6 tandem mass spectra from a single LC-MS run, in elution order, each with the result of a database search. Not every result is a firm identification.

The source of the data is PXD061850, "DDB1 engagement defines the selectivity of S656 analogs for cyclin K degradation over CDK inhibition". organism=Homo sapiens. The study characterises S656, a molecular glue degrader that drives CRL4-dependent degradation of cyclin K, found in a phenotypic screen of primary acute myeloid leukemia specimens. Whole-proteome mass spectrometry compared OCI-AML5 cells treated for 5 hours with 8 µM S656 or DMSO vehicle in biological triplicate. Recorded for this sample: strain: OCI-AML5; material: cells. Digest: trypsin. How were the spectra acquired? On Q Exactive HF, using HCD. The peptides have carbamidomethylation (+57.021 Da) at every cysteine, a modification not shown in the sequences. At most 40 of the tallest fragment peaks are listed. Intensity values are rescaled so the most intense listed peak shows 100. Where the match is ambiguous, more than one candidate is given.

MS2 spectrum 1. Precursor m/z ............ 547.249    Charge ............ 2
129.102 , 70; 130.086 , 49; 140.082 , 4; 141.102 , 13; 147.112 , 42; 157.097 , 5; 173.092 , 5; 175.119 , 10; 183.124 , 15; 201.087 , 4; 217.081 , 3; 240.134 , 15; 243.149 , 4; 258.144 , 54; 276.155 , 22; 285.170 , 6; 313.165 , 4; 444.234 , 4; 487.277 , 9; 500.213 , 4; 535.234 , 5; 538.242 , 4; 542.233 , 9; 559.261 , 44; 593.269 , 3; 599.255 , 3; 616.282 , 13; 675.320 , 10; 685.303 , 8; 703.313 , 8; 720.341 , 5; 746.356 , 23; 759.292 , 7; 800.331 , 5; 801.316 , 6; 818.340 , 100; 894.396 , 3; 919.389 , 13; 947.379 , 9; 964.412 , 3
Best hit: (+26)-RFNDGSDEK
P(correct): 90%
From protein: ATP synthase F(1) complex subunit alpha, mitochondrial (ATP5F1A, P25705)
Ion assignments: {"129.102": "y1-H2O", "130.086": "y1-NH3", "147.112": "y1", "183.124": "b1", "258.144": "y2-H2O", "276.155": "y2", "313.165": "b2-NH3", "444.234": "b3", "535.234": "y5", "538.242": "precursor-H2O 2+", "542.233": "b4-NH3", "559.261": "b4", "599.255": "b5-NH3", "616.282": "b5", "675.320": "a6", "685.303": "b6-H2O", "703.313": "b6", "800.331": "b7-H2O", "801.316": "b7-NH3", "818.340": "b7", "919.389": "a8", "947.379": "b8"}

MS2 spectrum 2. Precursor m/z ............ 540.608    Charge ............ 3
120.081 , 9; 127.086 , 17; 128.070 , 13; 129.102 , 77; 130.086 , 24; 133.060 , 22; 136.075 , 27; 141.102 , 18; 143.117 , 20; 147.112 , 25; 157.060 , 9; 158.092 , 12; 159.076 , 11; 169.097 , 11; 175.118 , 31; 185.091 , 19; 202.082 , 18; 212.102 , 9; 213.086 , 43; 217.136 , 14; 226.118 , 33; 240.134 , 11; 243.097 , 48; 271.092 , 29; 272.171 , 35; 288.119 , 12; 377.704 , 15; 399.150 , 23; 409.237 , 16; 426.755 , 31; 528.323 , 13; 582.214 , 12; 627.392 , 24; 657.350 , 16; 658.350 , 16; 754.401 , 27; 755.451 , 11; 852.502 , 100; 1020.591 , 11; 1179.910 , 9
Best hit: (+26)-DEQSNPAPQVQKPR
P(correct): 90%
From protein: Phosphatidylinositol 4,5-bisphosphate 3-kinase catalytic subunit delta isoform (PIK3CD, O00329)
Ion assignments: {"141.102": "internal PA-CO", "158.092": "y1-NH3", "169.097": "internal PA", "175.118": "y1", "202.082": "internal SN", "212.102": "internal NP", "226.118": "internal PQ", "243.097": "a2", "271.092": "b2", "272.171": "y2", "399.150": "b3", "426.755": "y7 2+", "528.323": "y4", "582.214": "b5-H2O", "627.392": "y5", "755.451": "y6", "852.502": "y7", "1020.591": "y9"}

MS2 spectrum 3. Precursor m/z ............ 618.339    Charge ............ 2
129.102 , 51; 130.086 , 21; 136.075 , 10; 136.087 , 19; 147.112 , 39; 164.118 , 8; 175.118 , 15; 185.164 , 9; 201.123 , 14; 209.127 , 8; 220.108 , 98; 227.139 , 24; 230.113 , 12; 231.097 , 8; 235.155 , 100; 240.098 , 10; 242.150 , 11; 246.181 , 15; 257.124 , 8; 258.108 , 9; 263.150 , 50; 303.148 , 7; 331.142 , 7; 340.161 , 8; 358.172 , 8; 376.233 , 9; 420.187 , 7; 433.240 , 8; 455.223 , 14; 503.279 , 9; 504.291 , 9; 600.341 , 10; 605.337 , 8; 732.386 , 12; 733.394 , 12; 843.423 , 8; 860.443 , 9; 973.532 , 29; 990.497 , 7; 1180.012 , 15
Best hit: (+26)-VHLQTQQEVK
P(correct): 90%
From protein: Mitochondrial dicarboxylate carrier (SLC25A10, Q9UBX3)
Ion assignments: {"129.102": "y1-H2O", "130.086": "y1-NH3", "147.112": "y1", "230.113": "internal QT", "235.155": "a2", "240.098": "internal QE-H2O", "242.150": "internal LQ", "246.181": "y2", "257.124": "internal QQ", "258.108": "internal QE", "263.150": "b2", "340.161": "internal QTQ-H2O", "358.172": "internal QTQ", "376.233": "b3", "503.279": "y4", "504.291": "b4", "605.337": "b5", "732.386": "y6", "733.394": "b6", "843.423": "y7-NH3", "860.443": "y7", "973.532": "y8", "990.497": "b8"}

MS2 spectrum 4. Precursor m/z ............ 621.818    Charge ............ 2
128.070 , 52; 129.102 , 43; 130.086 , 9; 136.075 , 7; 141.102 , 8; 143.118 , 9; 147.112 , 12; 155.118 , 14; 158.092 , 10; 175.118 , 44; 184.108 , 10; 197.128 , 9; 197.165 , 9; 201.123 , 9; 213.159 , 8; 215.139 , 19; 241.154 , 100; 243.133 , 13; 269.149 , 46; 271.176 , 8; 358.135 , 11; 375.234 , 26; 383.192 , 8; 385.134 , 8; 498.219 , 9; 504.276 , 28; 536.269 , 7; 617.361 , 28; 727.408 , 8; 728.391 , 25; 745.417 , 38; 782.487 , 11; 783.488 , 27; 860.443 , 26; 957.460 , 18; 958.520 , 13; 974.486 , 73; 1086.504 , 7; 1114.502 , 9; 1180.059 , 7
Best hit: (+26)-LENDQIESLR
P(correct): 85%
From protein: Methionine--tRNA ligase, cytoplasmic (MARS1, P56192)
Ion assignments: {"158.092": "y1-NH3", "175.118": "y1", "201.123": "internal SL", "215.139": "internal IE-CO", "241.154": "a2", "243.133": "internal IE", "269.149": "b2", "271.176": "y2-NH3", "358.135": "internal NDQ", "375.234": "y3", "383.192": "b3", "498.219": "b4", "504.276": "y4", "617.361": "y5", "727.408": "y6-H2O", "728.391": "y6-NH3", "745.417": "y6", "860.443": "y7", "957.460": "y8-NH3", "974.486": "y8", "1086.504": "y9-NH3"}

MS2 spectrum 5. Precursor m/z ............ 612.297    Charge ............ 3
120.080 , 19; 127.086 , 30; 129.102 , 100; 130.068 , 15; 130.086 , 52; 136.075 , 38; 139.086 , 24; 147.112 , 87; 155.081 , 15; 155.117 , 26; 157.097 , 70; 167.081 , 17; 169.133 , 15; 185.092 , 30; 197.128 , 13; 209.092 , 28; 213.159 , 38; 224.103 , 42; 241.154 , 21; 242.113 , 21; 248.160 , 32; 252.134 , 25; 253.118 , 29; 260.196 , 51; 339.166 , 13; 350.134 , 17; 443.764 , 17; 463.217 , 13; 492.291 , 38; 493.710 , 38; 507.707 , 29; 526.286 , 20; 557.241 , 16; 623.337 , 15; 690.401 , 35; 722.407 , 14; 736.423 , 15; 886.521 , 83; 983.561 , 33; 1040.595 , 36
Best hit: (+26)-DKFNECGHVLYADIK
P(correct): 35%
Ion assignments: {"120.080": "imm F", "129.102": "y1-H2O", "130.086": "y1-NH3", "136.075": "imm Y", "147.112": "y1", "252.134": "b2-H2O", "253.118": "b2-NH3", "260.196": "y2", "350.134": "internal YAD", "463.217": "internal LYAD", "507.707": "b8 2+", "557.241": "b9 2+", "722.407": "y6"}

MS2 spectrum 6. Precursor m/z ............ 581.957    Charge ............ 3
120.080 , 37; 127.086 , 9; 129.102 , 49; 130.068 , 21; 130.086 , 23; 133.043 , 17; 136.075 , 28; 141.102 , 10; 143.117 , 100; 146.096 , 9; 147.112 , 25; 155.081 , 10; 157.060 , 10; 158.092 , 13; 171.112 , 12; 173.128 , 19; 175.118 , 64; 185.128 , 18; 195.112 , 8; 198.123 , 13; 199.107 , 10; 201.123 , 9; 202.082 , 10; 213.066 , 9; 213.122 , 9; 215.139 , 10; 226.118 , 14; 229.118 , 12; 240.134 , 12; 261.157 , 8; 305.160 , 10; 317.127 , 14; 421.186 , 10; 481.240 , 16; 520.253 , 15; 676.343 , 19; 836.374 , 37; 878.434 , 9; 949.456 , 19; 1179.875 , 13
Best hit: (+26)-TAGPQSQVLCGVVMDR
P(correct): 85%
From protein: Alpha-adducin (ADD1, P35611)
Ion assignments: {"133.043": "imm C(cam)", "158.092": "y1-NH3", "171.112": "a2", "175.118": "y1", "199.107": "b2", "226.118": "internal AGP", "317.127": "internal CGV", "421.186": "y3", "481.240": "b5", "520.253": "y4", "676.343": "y6", "836.374": "y7", "949.456": "y8"}